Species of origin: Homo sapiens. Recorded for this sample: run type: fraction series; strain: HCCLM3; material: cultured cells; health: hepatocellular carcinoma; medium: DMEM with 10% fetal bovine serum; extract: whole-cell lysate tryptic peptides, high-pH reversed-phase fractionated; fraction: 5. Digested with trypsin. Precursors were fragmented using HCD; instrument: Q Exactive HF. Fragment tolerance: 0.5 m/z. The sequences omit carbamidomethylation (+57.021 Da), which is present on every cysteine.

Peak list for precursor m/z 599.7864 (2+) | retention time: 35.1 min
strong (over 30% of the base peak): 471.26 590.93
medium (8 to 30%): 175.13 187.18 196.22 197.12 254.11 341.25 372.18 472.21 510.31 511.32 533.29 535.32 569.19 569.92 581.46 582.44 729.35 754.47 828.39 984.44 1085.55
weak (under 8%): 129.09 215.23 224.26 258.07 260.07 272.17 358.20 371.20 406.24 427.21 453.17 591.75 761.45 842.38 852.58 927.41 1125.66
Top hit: ITGVVCYACR (near certain, 99%)
Formula: C50H83N15O15S2
Calculated monoisotopic mass: 1197.5634 Da
Mass error: -4.3 ppm
Cleavages seen: 8 of 9
Source protein: Serine/threonine-protein kinase TBK1 (TBK1, Q9UHD2)
Location: 418-427
Precursor neutral mass: 1197.558 Da
Assigned peaks: y1 = 175.13, y3 = 406.24, y4 = 569.19, y5 = 729.35, y6 = 828.39, y7 = 927.41, y8 = 984.44, y9 = 1085.55, b2 = 215.23, b3 = 272.17, b4 = 371.20, b3-18 = 254.11, a2 = 187.18, precursor-18^2 = 590.93